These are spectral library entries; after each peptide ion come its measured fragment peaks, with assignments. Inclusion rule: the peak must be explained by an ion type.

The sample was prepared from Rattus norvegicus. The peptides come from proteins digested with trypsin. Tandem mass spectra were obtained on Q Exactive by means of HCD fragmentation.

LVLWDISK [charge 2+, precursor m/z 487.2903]
[147.113,187] <y1>
[159.092,68] <imm W>
[173.129,37] <internal-IS-CO>
[185.165,999] <a2>
[201.124,186] <internal-IS>
[213.160,284] <b2>
[234.145,159] <y2>
[272.175,37] <internal-LW-CO>
[300.170,61] <internal-LW>
[302.114,55] <internal-WD>
[347.227,89] <y3>
[415.197,301] <internal-LWD>
[462.255,144] <y4>
[528.279,40] <internal-LWDI>
[648.335,233] <y5>
[761.418,485] <y6>
[860.483,111] <y7>
Assignment confidence: 99%

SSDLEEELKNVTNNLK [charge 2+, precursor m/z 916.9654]
[147.112,466] <y1>
[201.124,218] <internal-VT>
[228.134,96] <internal-NL>
[229.095,79] <internal-NN>
[229.118,117] <internal-DL>
[243.133,98] <internal-LE>
[259.093,148] <internal-EE>
[260.197,211] <y2>
[272.088,407] <b3-H2O>
[290.099,999] <b3>
[372.178,130] <internal-LEE>
[374.237,141] <y3>
[375.189,234] <a4>
[403.183,180] <b4>
[445.193,91] <internal-SDLE>
[488.284,271] <y4>
[514.211,185] <b5-H2O>
[532.224,260] <b5>
[572.307,82] <y5-NH3>
[589.329,354] <y5>
[661.260,127] <b6>
[688.405,186] <y6>
[772.293,140] <b7-H2O>
[785.419,92] <y7-NH3>
[790.305,235] <b7>
[802.442,657] <y7>
[903.402,128] <b8>
[907.960,120] <prec-H2O^2+>
[908.439,182] <prec-NH3^2+>
[930.542,562] <y8>
[1043.613,349] <y9>
[1128.501,87] <b10-NH3>
[1145.523,113] <b10>
[1172.647,303] <y10>
[1244.576,164] <b11>
[1284.658,126] <y11-NH3>
[1301.708,388] <y11>
[1413.702,172] <y12-NH3>
[1573.706,122] <b14>
Assignment confidence: 99%

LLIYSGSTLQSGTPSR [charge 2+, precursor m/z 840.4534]
[175.119,115] <y1>
[185.092,23] <internal-PS>
[199.181,602] <a2>
[223.107,21] <internal-YS-CO>
[227.175,999] <b2>
[249.160,159] <internal-IY-CO>
[251.103,40] <internal-YS>
[262.151,19] <y2>
[277.154,109] <internal-IY>
[290.115,20] <internal-YSG-H2O>
[308.126,16] <internal-YSG>
[340.259,255] <b3>
[346.176,68] <internal-IYS-H2O>
[359.203,307] <y3>
[364.188,58] <internal-IYS>
[390.238,33] <internal-LIY>
[395.153,17] <internal-YSGS>
[460.253,33] <y4>
[477.270,36] <internal-LIYS>
[517.273,121] <y5>
[604.303,228] <y6>
[714.351,21] <y7-H2O>
[715.342,35] <y7-NH3>
[732.362,247] <y7>
[845.447,189] <y8>
[946.494,163] <y9>
[1033.520,200] <y10>
[1072.537,28] <y11-H2O>
[1090.548,554] <y11>
[1159.571,61] <y12-H2O>
[1177.579,802] <y12>
[1322.624,64] <y13-H2O>
[1340.643,844] <y13>
[1453.734,233] <y14>
Assignment confidence: 99%